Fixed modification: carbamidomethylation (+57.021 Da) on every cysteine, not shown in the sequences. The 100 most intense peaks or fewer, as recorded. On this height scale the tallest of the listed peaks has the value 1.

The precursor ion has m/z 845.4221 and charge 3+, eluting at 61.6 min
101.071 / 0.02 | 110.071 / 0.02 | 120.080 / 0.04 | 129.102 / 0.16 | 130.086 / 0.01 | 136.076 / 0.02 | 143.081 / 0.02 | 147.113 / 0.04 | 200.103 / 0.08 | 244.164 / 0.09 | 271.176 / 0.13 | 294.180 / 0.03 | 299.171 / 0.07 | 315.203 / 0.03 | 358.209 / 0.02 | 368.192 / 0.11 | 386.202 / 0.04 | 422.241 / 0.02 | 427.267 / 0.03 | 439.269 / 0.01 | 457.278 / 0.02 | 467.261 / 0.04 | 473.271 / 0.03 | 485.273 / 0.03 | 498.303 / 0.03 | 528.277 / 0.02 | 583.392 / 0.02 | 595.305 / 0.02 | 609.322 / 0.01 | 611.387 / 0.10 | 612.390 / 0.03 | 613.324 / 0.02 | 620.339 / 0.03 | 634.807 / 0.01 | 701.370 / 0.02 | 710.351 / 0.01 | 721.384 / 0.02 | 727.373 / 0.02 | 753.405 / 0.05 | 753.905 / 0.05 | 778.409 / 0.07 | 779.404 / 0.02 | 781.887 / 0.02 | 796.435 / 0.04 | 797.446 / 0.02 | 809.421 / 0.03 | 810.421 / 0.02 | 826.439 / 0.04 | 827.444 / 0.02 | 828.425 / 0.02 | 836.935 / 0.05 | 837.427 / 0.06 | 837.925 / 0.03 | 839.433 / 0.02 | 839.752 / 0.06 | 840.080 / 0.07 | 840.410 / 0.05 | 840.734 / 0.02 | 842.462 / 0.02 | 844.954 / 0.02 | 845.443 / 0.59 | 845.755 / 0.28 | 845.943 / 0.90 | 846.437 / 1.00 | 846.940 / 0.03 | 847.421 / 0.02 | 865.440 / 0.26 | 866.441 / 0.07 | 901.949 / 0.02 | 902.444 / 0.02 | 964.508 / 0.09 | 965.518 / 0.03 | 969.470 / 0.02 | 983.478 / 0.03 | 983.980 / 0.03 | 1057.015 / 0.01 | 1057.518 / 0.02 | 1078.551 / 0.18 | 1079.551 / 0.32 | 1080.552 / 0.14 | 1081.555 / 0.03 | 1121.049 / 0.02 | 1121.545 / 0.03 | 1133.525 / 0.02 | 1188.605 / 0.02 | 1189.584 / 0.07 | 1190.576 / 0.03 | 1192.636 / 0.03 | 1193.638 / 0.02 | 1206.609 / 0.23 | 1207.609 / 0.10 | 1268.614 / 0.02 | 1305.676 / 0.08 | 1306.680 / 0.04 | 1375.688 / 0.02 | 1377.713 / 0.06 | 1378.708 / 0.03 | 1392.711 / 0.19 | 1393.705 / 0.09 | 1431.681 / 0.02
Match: RPNLVTQVGNQGHSEANYFQFK, probability 90%
Formula: C112H168N34O34 | Calculated monoisotopic mass: 2533.2462 Da | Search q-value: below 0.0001 | Neutral mass: 2533.244 Da | Order not fixed by the main ion series: P2-H13, S14-E15, A16-N17
Fragment assignments:
ion	m/z
y1 +K	147.113
y2 +F	294.180
y3 +Q	422.241
y9	1133.525
y21++	1189.584
b13++	701.370
b15++ +SE	809.421
b17++ +AN	901.949
b18++ +Y	983.478
b19++ +F	1057.015
b20++ +Q	1121.049
y1-H2O	129.102
y1-NH3	130.086
precursor-H2O+++	839.433
precursor-NH3+++	839.752
immonium Q	101.071
immonium H	110.071
immonium F	120.080
immonium Y	136.076
precursor-NH3+++ iso1	840.080
precursor-NH3+++ iso2	840.410
b17++ iso1	902.444
b18++ iso1	983.980
b19++ iso1	1057.518
b20++ iso1	1121.545
Further peaks fit a co-eluting peptide: AAGVSVQNVSGTFGTAPK (2+), giving b2 143.081, b3 200.103, y2 244.164, b4 299.171, y3 315.203, b5 386.202, y5 473.271, b6 485.273, y6 620.339, y7 721.384, b8 727.373, y8 778.409, b9 826.439, y9 865.440, y10 964.508, y11 1078.551, y12 1206.609, y13 1305.676, y14 1392.711

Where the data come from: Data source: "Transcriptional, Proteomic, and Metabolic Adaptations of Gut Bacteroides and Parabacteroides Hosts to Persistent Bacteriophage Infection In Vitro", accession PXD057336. The proteins were cleaved with trypsin. Instrument and fragmentation method: Orbitrap Exploris 480, HCD.